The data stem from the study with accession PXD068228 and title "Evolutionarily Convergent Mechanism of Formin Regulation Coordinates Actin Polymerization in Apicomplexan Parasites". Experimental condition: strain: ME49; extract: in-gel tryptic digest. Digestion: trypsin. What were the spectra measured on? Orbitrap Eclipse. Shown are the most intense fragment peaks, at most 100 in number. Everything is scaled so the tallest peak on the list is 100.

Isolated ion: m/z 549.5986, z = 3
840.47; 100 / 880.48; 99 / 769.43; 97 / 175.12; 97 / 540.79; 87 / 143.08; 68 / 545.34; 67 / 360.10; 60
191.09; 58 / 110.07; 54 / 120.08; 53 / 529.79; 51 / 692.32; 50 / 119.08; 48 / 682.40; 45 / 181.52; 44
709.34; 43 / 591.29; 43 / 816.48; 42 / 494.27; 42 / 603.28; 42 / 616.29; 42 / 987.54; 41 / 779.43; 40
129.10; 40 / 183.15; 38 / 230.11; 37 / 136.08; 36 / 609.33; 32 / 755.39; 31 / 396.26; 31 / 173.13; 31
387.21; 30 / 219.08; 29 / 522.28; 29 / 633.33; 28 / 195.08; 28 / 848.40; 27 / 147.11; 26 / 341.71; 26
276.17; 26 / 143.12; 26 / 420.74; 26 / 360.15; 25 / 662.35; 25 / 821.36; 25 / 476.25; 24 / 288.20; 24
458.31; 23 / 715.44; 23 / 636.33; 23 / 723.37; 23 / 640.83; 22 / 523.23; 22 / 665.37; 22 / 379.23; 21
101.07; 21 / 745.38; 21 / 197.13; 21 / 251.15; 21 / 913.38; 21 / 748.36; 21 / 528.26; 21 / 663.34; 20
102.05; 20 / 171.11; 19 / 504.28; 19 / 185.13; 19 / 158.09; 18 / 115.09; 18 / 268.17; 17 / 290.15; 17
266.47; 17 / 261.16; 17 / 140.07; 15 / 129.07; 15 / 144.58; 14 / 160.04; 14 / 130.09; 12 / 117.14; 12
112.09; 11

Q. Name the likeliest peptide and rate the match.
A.
- TQDEDAFASHSAVLR [near certain]

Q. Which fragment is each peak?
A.
- 175.12: y1
- 288.20: y2
- 458.31: y4
- 545.34: y5
- 682.40: y6
- 341.71: y6 2+
- 769.43: y7
- 840.47: y8
- 420.74: y8 2+
- 987.54: y9
- 494.27: y9 2+
- 529.79: y10 2+
- 709.34: y13 2+
- 230.11: b2
- 158.09: y1-NH3
- 665.37: y6-NH3
- 290.15: int(AFA)
- 360.10: int(DED)
- 101.07: imm Q
- 102.05: imm E
- 110.07: imm H
- 112.09: imm R-NH3
- 120.08: imm F

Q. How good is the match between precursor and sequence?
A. The error is +2.6 ppm, given a calculated m/z of 549.5971.

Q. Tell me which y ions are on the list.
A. y1, y2, y4, y5, y6, y7, y8, y9, y10 and y13.

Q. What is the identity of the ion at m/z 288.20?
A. mz=288.20; ion=y2; description=the last 2 residues (LR), charge 1+